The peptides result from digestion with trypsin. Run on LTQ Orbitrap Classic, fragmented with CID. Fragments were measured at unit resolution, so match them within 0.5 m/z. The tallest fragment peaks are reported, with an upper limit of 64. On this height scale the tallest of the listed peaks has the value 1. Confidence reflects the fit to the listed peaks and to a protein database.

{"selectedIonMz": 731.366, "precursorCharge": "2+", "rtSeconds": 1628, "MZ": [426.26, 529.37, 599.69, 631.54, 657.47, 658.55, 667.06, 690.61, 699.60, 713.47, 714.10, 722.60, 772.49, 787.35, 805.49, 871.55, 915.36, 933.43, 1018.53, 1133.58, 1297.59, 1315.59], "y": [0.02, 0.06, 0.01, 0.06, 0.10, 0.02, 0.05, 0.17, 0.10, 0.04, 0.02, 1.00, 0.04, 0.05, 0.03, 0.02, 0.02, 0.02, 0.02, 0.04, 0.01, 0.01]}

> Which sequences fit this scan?
EAKDM[Oxidation]VDGAPSVVK
Match confidence: near certain

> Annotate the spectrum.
[(529.37, "y(5)"), (657.47, "y(7)"), (772.49, "y(8)"), (871.55, "y(9)"), (1018.53, "y(10)"), (1133.58, "y(11)"), (631.54, "y(12)^2"), (667.06, "y(13)^2"), (690.61, "b(6)"), (805.49, "b(7)"), (933.43, "b(9)"), (426.26, "b(4)-18"), (787.35, "b(7)-18"), (915.36, "b(9)-18"), (1297.59, "b(13)-18"), (722.60, "precursor-18^2"), (658.55, "y(7) M+1")]

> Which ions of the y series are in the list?
y5, y7, y8, y9, y10, y11, y12 and y13.